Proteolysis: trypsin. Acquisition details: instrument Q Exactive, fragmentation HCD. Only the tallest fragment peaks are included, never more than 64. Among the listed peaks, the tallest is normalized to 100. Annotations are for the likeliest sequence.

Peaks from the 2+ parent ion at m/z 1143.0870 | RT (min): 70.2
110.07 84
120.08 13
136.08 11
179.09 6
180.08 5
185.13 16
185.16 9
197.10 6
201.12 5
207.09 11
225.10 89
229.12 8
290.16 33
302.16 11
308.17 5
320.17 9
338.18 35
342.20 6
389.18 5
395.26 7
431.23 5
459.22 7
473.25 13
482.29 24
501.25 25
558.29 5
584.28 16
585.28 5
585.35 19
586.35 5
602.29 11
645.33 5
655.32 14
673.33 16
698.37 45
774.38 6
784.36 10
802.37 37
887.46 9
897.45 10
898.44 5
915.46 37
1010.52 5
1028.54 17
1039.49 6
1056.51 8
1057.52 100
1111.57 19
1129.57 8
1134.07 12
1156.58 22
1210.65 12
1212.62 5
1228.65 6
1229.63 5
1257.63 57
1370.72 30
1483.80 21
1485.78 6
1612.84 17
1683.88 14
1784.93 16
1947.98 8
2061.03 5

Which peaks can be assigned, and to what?
185.13,y1 +R(+10)
395.26,y3 +PI
482.29,y4 +S
698.37,y6 +SE
1057.52,y9 +PFD
1156.58,y10 +V
1257.63,y11 +T
1370.72,y12 +I
1483.80,y13 +L
1612.84,y14 +E
1683.88,y15 +A
1784.93,y16 +T
1947.98,y17 +Y
225.10,b2 +HS
338.18,b3 +L
501.25,b4 +Y
602.29,b5 +T
673.33,b6 +A
802.37,b7 +E
915.46,b8 +L
1028.54,b9 +I
1228.65,b11 +TV
207.09,b2-H2O
320.17,b3-H2O
584.28,b5-H2O
655.32,b6-H2O
784.36,b7-H2O
897.45,b8-H2O
1010.52,b9-H2O
1111.57,b10-H2O
1210.65,b11-H2O
197.10,a2
473.25,a4
645.33,a6
774.38,a7
887.46,a8
1134.07,parent-H2O++
201.12,int SL
459.22,int VPFD
110.07,imm(H)
120.08,imm(F)
136.08,imm(Y)

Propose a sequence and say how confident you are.
1. HSLYTAELITVPFDSESPIR(+10) (confidence 99%)

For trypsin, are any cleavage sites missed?
Missed cleavages: none.

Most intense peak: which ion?
The ion y9 gives the peak at m/z 1057.52; it corresponds to the last 9 residues (PFDSESPIR), charge 1+.